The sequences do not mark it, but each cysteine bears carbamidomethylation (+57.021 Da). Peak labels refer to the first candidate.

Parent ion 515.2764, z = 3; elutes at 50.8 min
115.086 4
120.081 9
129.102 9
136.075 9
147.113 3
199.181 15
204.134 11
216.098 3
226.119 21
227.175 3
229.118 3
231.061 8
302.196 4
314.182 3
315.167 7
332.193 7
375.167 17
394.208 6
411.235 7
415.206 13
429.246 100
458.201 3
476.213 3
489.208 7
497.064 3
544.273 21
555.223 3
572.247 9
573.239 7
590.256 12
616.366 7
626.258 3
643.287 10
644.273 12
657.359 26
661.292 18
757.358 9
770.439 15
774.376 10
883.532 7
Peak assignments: 147.113 -> y(1), 204.134 -> y(2), 332.193 -> y(3), 429.246 -> y(4), 544.273 -> y(5), 657.359 -> y(6), 770.439 -> y(7), 883.532 -> y(8), 375.167 -> b(3), 489.208 -> b(4), 590.256 -> b(5), 661.292 -> b(6), 774.376 -> b(7), 129.102 -> y(1)-H2O, 314.182 -> y(3)-H2O, 315.167 -> y(3)-NH3, 411.235 -> y(4)-H2O, 572.247 -> b(5)-H2O, 573.239 -> b(5)-NH3, 643.287 -> b(6)-H2O, 644.273 -> b(6)-NH3, 757.358 -> b(7)-NH3, 199.181 -> II-CO internal, 216.098 -> NT internal, 226.119 -> PQ internal, 227.175 -> II internal, 229.118 -> ID internal, 476.213 -> PYNT internal, 136.075 -> imm(Y)
First choice: NPYNTAIIIDPQGK - confident
Formula: C69H110N18O22
Calculated mass: 1542.8042 Da
Taxon: Helicobacter pylori
Order not shown by the fragments: N1-Y3

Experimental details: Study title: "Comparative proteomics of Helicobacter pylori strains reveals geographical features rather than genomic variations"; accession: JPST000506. The sample: organism: Helicobacter pylori. Digested with trypsin.